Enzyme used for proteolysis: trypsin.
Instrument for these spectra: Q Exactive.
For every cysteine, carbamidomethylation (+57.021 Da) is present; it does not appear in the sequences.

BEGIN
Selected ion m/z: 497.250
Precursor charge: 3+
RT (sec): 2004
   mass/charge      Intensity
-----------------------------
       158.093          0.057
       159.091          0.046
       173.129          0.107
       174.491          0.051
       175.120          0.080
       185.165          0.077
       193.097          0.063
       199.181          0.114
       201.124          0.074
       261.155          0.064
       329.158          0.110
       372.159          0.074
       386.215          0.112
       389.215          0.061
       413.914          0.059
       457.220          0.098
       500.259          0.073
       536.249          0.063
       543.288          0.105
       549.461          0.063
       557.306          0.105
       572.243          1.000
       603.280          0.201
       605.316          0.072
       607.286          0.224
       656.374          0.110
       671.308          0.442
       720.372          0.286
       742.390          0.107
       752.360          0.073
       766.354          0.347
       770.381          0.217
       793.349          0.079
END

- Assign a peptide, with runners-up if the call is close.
  RGDQDVVIAM[Oxidation]AGNK
Probability: 0.99

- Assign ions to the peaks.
  261.155 y2; 389.215 y4; 536.249 y5; 607.286 y6; 720.372 y7; 329.158 b3; 457.220 b4; 572.243 b5; 671.308 b6; 770.381 b7; 543.288 y6-CH4SO; 656.374 y7-CH4SO; 752.360 b7-H2O; 742.390 a7

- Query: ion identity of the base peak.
  m/z 572.243 is b5: the first 5 residues (RGDQD), charge 1+.

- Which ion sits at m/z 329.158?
  The identity of the m/z 329.158 peak is b3: the first 3 residues (RGD), charge 1+.

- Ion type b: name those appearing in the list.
  b3, b4, b5, b6 and b7.